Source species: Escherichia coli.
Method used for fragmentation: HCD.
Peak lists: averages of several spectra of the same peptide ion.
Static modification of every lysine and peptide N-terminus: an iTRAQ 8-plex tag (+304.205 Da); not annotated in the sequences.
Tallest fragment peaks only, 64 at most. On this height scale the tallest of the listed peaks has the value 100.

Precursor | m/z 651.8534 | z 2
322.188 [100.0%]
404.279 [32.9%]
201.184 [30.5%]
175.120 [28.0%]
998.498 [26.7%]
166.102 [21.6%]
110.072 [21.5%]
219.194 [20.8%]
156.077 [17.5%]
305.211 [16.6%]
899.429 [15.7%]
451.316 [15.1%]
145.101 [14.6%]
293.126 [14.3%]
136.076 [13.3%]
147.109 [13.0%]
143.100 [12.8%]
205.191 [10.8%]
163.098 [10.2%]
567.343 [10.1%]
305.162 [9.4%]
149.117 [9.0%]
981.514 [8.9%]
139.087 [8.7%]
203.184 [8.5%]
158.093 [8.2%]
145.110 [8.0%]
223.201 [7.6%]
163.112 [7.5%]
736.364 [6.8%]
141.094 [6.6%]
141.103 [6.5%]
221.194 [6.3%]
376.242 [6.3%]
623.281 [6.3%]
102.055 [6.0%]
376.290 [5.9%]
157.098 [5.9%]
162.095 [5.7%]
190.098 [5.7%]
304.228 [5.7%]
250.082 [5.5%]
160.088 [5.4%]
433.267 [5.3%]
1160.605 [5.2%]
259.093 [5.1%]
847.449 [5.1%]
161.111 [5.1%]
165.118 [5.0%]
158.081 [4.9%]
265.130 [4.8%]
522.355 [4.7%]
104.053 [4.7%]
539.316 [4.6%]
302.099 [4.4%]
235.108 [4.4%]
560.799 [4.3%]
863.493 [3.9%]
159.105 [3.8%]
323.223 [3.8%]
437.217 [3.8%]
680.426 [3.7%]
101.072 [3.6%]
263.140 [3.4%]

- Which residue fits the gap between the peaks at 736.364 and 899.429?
  The spacing of 163.065 matches tyrosine (Y), whose residue mass is 163.063.

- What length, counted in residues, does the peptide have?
  8 residues long.

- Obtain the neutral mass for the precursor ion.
  1301.692 Da, i.e. (m/z − 1.00728) × 2.

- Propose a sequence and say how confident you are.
  VYLGEDFR
Match confidence: near certain, 99%

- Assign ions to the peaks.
  y1 175.120
y2 322.188
y3 437.217
y5 623.281
y6 736.364
y7 899.429
b1 404.279
b2 567.343
b3 680.426
b6 981.514
y1-NH3 158.093
y2-NH3 305.162
a1 376.290
internal-GED 302.099
imm(E) 102.055
imm(Y) 136.076
cleaved tag 305.211

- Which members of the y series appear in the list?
  y1, y2, y3, y5, y6 and y7.

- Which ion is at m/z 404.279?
  The ion observed at m/z 404.279 is b1. It represents the first residue (V), charge 1+.

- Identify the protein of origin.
  Lipopolysaccharide export system ATP-binding protein LptB (lptB, P0A9V1), residues 233 to 240.

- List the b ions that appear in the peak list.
  b1, b2, b3 and b6.